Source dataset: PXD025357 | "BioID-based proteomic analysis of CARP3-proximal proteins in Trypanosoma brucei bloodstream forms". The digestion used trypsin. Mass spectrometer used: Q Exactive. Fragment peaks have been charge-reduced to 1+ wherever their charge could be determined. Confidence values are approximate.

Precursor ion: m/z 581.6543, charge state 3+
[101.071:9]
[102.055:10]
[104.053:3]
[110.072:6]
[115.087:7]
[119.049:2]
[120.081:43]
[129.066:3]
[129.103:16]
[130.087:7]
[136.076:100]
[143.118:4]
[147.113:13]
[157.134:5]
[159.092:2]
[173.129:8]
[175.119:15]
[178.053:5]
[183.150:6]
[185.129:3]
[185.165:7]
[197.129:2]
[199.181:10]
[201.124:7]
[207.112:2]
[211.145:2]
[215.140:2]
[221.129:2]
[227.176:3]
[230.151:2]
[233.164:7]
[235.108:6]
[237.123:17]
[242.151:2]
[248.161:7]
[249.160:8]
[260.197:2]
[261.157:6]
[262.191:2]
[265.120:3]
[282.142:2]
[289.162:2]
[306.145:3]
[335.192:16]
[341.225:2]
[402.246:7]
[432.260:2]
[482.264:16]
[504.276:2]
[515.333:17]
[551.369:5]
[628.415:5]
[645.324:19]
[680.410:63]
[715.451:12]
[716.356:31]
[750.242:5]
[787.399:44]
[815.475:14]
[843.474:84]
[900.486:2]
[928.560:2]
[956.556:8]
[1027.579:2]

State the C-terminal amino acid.
The residue is lysine (K).

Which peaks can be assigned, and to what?
y1 (147.113), y2 (248.161), y3 (335.192), y4 (482.264), y5 (645.324), y6 (716.356), y7 (787.399), y8 (900.486), b2 (185.129), b3 (341.225), b5 (551.369), b6 (680.410), b7 (843.474), b8 (956.556), b9 (1027.579), y1-18 (129.103), y1-17 (130.087), y2-18 (230.151), y3-18^2 (159.092), a2 (157.134), a7 (815.475), a8 (928.560), internal PI-28 (183.150), internal AY-28 (207.112), internal PI (211.145), internal AY (235.108), internal AAY (306.145), imm(E) (102.055), imm(F) (120.081), imm(Y) (136.076)

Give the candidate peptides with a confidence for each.
ALRPIEYLAAYFSTK
Certainty: firm

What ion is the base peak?
The ion imm(Y) accounts for m/z 136.076: the immonium ion of tyrosine.

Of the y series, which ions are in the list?
y1, y2, y3, y4, y5, y6, y7 and y8.